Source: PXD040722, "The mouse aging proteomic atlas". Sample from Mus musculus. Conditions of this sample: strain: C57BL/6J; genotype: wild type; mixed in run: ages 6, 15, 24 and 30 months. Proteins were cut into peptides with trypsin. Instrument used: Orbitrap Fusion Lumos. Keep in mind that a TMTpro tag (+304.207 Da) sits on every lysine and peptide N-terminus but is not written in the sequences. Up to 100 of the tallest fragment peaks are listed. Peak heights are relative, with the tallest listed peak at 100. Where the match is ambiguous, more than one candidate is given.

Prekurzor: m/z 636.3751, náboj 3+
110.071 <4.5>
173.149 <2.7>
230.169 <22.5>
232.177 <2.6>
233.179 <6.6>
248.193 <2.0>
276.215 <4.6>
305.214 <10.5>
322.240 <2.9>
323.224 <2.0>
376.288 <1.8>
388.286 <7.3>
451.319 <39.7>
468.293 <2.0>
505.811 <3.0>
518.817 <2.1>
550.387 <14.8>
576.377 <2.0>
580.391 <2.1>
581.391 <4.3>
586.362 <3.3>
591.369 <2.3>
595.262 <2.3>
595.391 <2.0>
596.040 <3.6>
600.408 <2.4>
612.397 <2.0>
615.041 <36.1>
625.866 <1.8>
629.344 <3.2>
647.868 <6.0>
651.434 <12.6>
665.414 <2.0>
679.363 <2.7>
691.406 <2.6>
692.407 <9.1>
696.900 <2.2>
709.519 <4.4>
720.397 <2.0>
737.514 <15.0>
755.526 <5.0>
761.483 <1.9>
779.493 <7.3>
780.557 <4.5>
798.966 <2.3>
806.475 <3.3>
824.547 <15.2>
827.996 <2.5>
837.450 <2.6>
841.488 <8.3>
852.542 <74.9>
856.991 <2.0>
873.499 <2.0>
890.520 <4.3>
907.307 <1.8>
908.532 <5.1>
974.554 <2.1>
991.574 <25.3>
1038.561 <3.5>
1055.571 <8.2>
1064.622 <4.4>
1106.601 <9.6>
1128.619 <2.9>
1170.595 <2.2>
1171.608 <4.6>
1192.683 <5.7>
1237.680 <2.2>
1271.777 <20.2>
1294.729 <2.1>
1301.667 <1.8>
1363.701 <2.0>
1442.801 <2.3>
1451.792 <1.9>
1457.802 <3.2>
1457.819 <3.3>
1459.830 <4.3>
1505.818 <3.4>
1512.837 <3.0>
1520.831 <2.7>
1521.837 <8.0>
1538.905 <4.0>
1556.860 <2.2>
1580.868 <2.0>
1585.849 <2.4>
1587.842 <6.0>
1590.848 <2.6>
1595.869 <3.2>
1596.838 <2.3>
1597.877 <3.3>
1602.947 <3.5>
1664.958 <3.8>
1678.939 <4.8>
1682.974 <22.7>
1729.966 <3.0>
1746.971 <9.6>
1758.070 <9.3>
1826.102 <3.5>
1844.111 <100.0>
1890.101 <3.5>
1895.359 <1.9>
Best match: KN[Deamidated]M[Oxidation]EQTVK [99%]
PTMs: deamidation on N2 and oxidation on M3
Elemental formula: C64[13C]21H146N14[15N]6O25S
Calculated monoisotopic mass: 1906.1015 Da
Intensity explained: 42%
Cleavages seen: 7 of 7
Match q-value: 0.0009
Order not fixed by the main ion series: none
Ion assignments:
305.21 → cleaved tag
451.32 → y1
550.39 → y2
615.04 → p-CH4SO^3
651.43 → y3
679.36 → b6^2
709.52 → a1
737.51 → b1
761.48 → y4-H2O
779.49 → y4
824.55 → a2
852.54 → b2
890.52 → y5-H2O
908.53 → y5
991.57 → y6-CH4SO
1055.57 → y6
1064.62 → b4-CH4SO
1106.60 → y7-CH4SO
1128.62 → b4
1170.60 → y7
1192.68 → b5-CH4SO